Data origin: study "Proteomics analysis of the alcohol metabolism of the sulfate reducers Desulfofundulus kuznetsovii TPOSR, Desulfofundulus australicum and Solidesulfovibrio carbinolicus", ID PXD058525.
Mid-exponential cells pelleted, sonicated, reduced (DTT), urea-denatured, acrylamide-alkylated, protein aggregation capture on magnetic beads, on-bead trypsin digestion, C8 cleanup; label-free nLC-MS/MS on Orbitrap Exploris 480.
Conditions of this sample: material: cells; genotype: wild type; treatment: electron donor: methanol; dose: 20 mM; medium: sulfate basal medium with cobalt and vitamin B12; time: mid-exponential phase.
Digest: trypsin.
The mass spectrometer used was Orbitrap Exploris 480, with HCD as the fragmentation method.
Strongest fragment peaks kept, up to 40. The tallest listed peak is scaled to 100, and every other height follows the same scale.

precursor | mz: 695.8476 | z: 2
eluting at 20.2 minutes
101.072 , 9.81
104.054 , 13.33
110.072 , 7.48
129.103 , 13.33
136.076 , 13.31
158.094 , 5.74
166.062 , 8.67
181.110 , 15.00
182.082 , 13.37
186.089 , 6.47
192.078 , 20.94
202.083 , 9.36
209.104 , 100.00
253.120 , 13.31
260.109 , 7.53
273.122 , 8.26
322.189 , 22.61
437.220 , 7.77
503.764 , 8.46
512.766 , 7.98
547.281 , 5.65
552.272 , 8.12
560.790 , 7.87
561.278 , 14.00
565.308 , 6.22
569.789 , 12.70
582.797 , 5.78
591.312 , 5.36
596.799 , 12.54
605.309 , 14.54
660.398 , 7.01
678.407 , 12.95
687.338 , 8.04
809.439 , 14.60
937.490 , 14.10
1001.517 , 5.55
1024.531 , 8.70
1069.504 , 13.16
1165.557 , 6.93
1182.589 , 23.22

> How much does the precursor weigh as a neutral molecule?
M = (m/z − 1.00728) × 2 = 1389.681 Da.

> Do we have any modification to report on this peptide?
Negative.

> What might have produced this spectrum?
  AHIDKLMQSNAY	firm, 99%

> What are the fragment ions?
101.072: imm(Q)
104.054: imm(M)
110.072: imm(H)
136.076: imm(Y)
158.094: NA-CO internal
181.110: a2
182.082: y1
186.089: NA internal
202.083: SN internal
209.104: b2
253.120: y2
260.109: MQ internal
273.122: SNA internal
322.189: b3
437.220: b4
503.764: b9-H2O²⁺
512.766: b9²⁺
560.790: b10-H2O²⁺
561.278: b10-NH3²⁺
565.308: b5
569.789: b10²⁺
582.797: y10-H2O²⁺
596.799: b11-NH3²⁺
605.309: b11²⁺
687.338: p-NH3²⁺
809.439: b7
937.490: b8
1024.531: b9
1069.504: y9
1165.557: y10-NH3
1182.589: y10

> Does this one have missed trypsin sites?
Missed cleavage count: 1; located after K5.

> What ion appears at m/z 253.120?
The peak at m/z 253.120 comes from y2, that is, the last 2 residues (AY), charge 1+.